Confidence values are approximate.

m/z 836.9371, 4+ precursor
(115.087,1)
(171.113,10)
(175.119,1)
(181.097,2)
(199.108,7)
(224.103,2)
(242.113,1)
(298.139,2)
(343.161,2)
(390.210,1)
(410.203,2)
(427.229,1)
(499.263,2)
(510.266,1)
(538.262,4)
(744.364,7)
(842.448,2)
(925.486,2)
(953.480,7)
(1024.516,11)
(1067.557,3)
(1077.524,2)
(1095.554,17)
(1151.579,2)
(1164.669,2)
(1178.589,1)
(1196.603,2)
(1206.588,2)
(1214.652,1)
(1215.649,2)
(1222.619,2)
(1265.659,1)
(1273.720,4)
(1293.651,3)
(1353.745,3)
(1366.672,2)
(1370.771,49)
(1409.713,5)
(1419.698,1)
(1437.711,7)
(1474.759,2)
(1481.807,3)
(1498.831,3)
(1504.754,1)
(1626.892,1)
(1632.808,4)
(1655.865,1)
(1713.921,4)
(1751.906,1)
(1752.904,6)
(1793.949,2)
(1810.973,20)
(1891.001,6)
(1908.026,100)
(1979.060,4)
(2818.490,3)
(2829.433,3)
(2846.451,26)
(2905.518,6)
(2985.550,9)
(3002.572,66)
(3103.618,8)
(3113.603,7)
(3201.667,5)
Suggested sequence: GSPTPSGTRPTAGQAAPPSQQPPK[+304.2071]PQEQSR
Probability: 0.99
Other candidates: nothing close
Modifications: a TMTpro tag on K24
Formula: C135[13C]7H231N43[15N]2O48
Monoisotopic mass: 3343.7194 Da
Precursor error: -0.0 ppm
Matched intensity: 74%
Cleavages seen: 16 of 29
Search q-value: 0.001
Taxon: Rattus norvegicus
Residues whose order the peaks leave open: G1-S2, G7-A15, P23-K24, P25-E27, Q28-S29
Fragment matches:
1908.026  y14
3002.572  y26
1370.771  y9
1810.973  y13
171.113  int(PT-CO)
2985.550  y26-NH3
3103.618  y27
199.108  int(PT)
744.364  y6
1437.711  b16
2905.518  y25
1891.001  y14-NH3
1409.713  a16
538.262  int(PPSQQ)
1713.921  y12
1273.720  y8
1979.060  y15
1481.807  y10-NH3
1067.557  y28(3+)
1498.831  y10
2818.490  y24
1353.745  y9-NH3
343.161  b4
224.103  b3-H2O
181.097  int(PT-H2O)
410.203  int(PPSQ)
1793.949  y13-NH3
1366.672  b15
499.263  int(PSGTR)
1419.698  b16-H2O
175.119  y1
242.113  b3
1626.892  y11
390.210  y3

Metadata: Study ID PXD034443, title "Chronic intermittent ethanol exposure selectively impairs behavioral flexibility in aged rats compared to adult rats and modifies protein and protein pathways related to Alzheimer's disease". Species of origin: Rattus norvegicus. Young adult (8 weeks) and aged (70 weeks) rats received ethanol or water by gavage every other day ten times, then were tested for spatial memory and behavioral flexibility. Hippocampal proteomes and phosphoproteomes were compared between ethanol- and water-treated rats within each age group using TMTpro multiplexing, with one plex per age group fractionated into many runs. Sample conditions: material: hippocampus; time: young adult (8 weeks old at start); tmt mix: ethanol gavage and water gavage rats; fraction: 12. Enzymatic digestion was performed using trypsin. Recorded on Q Exactive HF.